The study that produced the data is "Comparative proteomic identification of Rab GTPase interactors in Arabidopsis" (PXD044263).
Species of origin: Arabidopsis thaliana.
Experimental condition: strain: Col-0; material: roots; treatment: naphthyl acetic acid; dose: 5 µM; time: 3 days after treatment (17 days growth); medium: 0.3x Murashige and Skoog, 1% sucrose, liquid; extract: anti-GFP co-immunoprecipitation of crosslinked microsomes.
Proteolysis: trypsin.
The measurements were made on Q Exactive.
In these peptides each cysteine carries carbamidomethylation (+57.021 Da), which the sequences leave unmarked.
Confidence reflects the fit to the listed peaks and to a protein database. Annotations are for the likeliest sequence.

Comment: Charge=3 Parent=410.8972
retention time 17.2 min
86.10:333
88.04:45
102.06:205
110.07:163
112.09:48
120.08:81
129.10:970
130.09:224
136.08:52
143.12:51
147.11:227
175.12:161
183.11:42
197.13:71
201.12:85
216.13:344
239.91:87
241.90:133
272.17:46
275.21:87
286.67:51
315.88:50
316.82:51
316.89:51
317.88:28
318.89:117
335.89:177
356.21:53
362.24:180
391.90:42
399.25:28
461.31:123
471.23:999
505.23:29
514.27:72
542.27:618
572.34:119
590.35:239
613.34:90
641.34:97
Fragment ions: 147.11 = y1 +K; 275.21 = y2 +K; 362.24 = y3 +S; 461.31 = y4 +V; 590.35 = y5 +E; 356.21 = b4; 471.23 = b5 +D; 542.27 = b6 +A; 641.34 = b7 +V; 129.10 = y1-H2O; 130.09 = y1-NH3; 572.34 = y5-H2O; 286.67 = y5-H2O++; 514.27 = a6; 613.34 = a7; 216.13 = int(SK); 88.04 = immonium D; 102.06 = immonium E; 112.09 = immonium R-NH3
Potential peptides: {"RAAGDAVEVSKK": 0.99}
Mods: none
Precursor mass error: -2.5 ppm
Intensity explained: 72%
Bond coverage: 8 of 11
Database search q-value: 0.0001
Protein match: Mitochondrial import receptor subunit TOM9-2 (TOM9-2, Q9FNC9)
Protein positions: 33-44